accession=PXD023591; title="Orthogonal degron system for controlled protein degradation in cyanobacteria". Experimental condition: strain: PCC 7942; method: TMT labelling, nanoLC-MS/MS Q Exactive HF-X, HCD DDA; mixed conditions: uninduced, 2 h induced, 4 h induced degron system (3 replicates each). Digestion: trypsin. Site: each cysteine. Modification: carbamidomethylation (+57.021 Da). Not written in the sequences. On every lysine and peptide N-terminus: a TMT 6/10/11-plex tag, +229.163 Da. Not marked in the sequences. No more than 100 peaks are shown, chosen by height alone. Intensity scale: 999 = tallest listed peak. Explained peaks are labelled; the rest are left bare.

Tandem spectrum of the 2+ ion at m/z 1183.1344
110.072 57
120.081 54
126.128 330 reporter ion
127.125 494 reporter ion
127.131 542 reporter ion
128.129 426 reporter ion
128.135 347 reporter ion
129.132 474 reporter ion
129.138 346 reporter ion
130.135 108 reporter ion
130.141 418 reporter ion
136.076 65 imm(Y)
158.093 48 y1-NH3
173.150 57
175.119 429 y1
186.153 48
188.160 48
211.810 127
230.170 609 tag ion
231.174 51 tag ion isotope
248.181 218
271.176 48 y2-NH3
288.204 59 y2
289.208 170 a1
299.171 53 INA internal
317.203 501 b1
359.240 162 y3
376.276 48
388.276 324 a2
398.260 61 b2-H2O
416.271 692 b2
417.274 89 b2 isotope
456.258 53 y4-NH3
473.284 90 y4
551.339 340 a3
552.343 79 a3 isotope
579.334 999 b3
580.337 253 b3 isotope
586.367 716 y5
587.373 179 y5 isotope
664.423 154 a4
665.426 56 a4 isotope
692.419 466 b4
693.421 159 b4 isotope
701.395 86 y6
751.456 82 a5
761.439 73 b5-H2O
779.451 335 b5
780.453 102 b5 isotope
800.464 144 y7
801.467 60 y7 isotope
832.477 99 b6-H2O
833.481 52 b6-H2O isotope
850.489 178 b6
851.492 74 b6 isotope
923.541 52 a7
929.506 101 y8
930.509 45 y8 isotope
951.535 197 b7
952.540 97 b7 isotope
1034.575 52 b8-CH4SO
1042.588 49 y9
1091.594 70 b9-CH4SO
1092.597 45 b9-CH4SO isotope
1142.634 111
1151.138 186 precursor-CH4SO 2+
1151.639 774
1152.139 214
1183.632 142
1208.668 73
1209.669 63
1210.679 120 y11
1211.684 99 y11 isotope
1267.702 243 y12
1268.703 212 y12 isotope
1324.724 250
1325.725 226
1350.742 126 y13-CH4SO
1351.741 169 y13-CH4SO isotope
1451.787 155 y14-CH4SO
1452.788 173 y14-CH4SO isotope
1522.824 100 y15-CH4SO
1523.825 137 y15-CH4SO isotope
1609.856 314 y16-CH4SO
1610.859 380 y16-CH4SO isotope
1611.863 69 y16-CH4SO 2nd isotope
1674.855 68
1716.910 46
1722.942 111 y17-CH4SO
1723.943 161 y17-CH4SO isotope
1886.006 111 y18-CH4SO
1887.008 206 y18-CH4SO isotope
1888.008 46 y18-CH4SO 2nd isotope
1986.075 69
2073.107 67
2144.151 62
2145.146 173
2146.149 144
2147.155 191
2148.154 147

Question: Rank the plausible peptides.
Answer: SVYISATM[+15.9949]GPAIEVDINALR
Assignment confidence: secure
Other possibilities: none in contention

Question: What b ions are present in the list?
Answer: b1, b2, b3, b4, b5, b6 and b7.

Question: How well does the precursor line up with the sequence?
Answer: The computed m/z is 1183.1354; the error is therefore -0.8 ppm.

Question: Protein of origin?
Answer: Large ribosomal subunit protein uL1 (rplA, Q31QK4), residues 211 to 230 (shared; other genes: 1).

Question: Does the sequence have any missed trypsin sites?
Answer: No missed cleavages.